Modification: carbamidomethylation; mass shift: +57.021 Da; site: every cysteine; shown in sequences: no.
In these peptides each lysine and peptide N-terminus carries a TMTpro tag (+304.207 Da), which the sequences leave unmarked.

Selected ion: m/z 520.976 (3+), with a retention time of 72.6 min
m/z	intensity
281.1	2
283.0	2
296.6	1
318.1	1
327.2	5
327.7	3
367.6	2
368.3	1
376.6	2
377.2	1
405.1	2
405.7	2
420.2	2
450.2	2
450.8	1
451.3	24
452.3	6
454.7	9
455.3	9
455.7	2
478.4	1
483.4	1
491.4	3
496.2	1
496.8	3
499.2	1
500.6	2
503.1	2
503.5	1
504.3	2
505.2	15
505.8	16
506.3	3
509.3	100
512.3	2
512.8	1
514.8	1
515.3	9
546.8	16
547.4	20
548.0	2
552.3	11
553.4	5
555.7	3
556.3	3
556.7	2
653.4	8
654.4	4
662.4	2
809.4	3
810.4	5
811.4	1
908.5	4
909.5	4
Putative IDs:
1. DELFVTTK (0.99)
Modifications: only the fixed ones
Molecular formula: C59[13C]14H119N11[15N]4O21
Theoretical neutral mass: 1559.9056 Da
Intensity explained: 37%
Taxon: Streptomyces formicae
Precursor neutral mass: 1559.906 Da
Order not shown by the fragments: D1-F4
Matched peaks:
| m/z | ion |
|---|---|
| 327.2 | y3 2+ |
| 376.6 | y4 2+ |
| 405.1 | b4 2+ |
| 451.3 | y1 |
| 452.3 | y1 isotope |
| 454.7 | b5 2+ |
| 505.8 | b6 2+ |
| 515.3 | parent-H2O 3+ |
| 546.8 | b7-H2O 2+ |
| 552.3 | y2 |
| 553.4 | y2 isotope |
| 653.4 | y3 |
| 654.4 | y3 isotope |
| 809.4 | b4 |
| 908.5 | b5 |

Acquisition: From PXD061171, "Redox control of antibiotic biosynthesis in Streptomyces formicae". The analysed material came from Streptomyces formicae. Protease for the digest: trypsin. These are CID spectra acquired on Orbitrap Eclipse. The fragment scans are low resolution (about ±0.5 m/z).